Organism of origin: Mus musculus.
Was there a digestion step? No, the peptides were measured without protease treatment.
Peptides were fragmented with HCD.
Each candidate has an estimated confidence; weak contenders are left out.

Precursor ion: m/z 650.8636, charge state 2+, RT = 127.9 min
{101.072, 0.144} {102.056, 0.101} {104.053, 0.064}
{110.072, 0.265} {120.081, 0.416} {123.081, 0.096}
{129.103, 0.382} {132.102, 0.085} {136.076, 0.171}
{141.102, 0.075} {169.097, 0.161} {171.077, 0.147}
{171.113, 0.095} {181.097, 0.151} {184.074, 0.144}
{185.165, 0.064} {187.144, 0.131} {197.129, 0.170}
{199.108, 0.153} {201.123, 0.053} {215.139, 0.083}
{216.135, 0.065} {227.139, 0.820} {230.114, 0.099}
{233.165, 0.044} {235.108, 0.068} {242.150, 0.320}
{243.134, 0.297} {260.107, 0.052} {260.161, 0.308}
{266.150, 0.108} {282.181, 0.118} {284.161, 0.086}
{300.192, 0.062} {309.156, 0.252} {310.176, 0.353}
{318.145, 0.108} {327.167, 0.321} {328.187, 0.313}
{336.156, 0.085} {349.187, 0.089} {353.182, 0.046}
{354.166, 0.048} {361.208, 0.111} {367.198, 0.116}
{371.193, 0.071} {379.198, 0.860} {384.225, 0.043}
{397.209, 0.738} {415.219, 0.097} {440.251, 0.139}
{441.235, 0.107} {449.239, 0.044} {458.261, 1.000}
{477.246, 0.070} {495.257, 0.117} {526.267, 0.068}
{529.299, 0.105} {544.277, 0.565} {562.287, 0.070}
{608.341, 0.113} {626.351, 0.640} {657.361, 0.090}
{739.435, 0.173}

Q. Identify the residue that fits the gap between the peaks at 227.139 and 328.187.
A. The observed gap, 101.048, agrees with the residue mass of threonine (T), 101.048.

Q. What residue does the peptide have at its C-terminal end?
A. Leucine or isoleucine, i.e. L/I.

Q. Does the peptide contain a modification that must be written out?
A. Modified: yes (acetylation on the N-terminus).

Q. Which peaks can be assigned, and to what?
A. y1 132.102 | y2 260.161 | y3 361.208 | y4 458.261 | y5 529.299 | y6 626.351 | y7 739.435 | b2 227.139 | b3 328.187 | b4 415.219 | b5 562.287 | y2-H2O 242.150 | y2-NH3 243.134 | y4-H2O 440.251 | y4-NH3 441.235 | y6-H2O 608.341 | b3-H2O 310.176 | b4-H2O 397.209 | b5-H2O 544.277 | b6-H2O 657.361 | a3 300.192 | PA-CO internal 141.102 | PA internal 169.097 | PT-CO internal 171.113 | PT-H2O internal 181.097 | LT-CO internal 187.144 | LT-H2O internal 197.129 | PT internal 199.108 | LT internal 215.139 | TQ internal 230.114 | SF internal 235.108 | PAP internal 266.150 | LPA internal 282.181 | PTQ-H2O internal 309.156 | TSF-H2O internal 318.145 | PTQ internal 327.167 | TSF internal 336.156 | PAPT internal 367.198 | LTSF internal 449.239 | PAPTQ internal 495.257 | imm Q 101.072 | imm F 120.081

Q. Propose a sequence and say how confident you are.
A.
  (ac)-ALTSFLPAPTQL | 99%